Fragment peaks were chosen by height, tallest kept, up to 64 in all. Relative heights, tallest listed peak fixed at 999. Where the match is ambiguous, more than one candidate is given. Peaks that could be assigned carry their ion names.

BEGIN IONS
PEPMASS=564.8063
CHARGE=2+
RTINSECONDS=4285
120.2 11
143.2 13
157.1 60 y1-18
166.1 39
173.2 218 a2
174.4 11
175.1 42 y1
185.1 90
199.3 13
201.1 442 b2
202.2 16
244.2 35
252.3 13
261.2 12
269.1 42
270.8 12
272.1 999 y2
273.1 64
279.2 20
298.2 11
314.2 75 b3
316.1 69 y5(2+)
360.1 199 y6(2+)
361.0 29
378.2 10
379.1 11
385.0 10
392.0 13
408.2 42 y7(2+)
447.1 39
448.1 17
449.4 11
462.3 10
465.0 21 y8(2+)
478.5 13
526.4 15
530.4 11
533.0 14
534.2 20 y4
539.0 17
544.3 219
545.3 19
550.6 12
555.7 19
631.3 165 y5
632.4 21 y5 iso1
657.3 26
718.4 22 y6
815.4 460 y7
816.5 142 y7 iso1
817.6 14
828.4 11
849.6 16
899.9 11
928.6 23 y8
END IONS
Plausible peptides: {"SLIPSPFDPR": "99%"}
Modifications: none; Calculated mass: 1127.5975 Da; Precursor error: +0.5 ppm; Backbone bonds with an ion: 7 of 9

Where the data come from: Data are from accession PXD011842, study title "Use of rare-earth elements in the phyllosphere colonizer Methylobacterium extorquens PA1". Sample: Methylorubrum extorquens PA1. Sample conditions: strain: PA1; material: bacterial cells. For digestion, trypsin was used. Mass spectrometer: Orbitrap Fusion. Fragmentation method: HCD. Expect fragment mass errors of up to 0.5 m/z.